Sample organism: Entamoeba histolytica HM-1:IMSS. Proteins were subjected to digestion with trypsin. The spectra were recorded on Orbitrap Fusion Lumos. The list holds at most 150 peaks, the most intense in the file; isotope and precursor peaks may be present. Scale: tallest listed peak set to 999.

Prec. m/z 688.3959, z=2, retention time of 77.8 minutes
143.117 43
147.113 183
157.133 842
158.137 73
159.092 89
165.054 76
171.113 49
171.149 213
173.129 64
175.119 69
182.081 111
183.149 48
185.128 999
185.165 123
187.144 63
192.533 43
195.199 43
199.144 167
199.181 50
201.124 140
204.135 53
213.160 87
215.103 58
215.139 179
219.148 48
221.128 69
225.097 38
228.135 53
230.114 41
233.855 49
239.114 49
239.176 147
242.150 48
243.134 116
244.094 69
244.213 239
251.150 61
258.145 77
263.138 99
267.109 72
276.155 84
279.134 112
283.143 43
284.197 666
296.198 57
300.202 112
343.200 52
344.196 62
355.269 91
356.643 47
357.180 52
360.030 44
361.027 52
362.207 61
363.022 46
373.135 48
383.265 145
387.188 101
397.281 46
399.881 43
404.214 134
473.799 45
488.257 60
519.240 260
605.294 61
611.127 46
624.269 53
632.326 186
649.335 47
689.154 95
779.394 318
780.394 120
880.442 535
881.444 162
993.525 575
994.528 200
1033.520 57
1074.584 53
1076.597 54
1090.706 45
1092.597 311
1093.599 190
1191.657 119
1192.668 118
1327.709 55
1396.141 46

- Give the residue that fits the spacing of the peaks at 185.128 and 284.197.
  It works out to 99.069, which fits valine (V) (residue mass 99.068).

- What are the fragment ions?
  147.11: y1
157.13: a2
158.14: a2+i
171.15: internal VV-CO
185.13: b2
185.17: internal IV-CO
187.14: internal LT-CO
199.14: internal VV
213.16: internal IV
215.14: internal LT
244.09: internal DQ
258.15: y2-H2O
276.16: y2
284.20: b3
344.20: internal LTF-H2O
355.27: a4
362.21: internal LTF
373.14: internal DQE
383.27: b4
387.19: y3-NH3
404.21: y3
488.26: y8-H2O²⁺
519.24: y4
632.33: y5
779.39: y6
780.39: y6+i
880.44: y7
881.44: y7+i
993.53: y8
994.53: y8+i
1074.58: y9-H2O
1092.60: y9
1093.60: y9+i
1191.66: y10
1192.67: y10+i

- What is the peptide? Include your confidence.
  AIVVLTFIDQEK [confident, 99%]

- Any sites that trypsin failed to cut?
  No missed sites.